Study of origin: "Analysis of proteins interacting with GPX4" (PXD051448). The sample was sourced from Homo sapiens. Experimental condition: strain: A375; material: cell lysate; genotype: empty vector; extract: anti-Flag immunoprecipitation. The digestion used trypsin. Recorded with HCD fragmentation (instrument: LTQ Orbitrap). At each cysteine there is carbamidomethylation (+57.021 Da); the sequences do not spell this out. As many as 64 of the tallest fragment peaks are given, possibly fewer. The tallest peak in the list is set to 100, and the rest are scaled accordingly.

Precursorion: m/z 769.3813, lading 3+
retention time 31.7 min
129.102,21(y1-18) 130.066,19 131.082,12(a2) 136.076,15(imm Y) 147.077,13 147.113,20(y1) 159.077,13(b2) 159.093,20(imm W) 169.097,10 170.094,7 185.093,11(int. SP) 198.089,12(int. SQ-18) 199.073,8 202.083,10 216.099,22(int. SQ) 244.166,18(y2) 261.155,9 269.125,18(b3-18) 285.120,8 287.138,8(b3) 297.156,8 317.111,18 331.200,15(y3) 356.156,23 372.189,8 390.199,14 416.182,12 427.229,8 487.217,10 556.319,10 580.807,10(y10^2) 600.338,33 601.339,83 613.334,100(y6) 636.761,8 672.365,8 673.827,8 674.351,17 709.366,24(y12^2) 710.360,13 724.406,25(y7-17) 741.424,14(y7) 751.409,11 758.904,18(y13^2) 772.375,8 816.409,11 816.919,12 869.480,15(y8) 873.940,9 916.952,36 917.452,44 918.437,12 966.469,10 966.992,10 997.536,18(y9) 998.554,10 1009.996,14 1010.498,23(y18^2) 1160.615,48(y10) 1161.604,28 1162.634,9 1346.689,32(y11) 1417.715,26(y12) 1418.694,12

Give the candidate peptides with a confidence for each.
ASQDVSTTVAWYQQKPGQSPK [good]

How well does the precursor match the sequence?
Theory gives m/z 769.3852; the error is then -5.1 ppm.

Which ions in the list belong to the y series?
y1, y2, y3, y6, y7, y8, y9, y10, y11, y12, y13 and y18.

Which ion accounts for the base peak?
m/z 613.334 = y6; the last 6 residues (PGQSPK), charge 1+.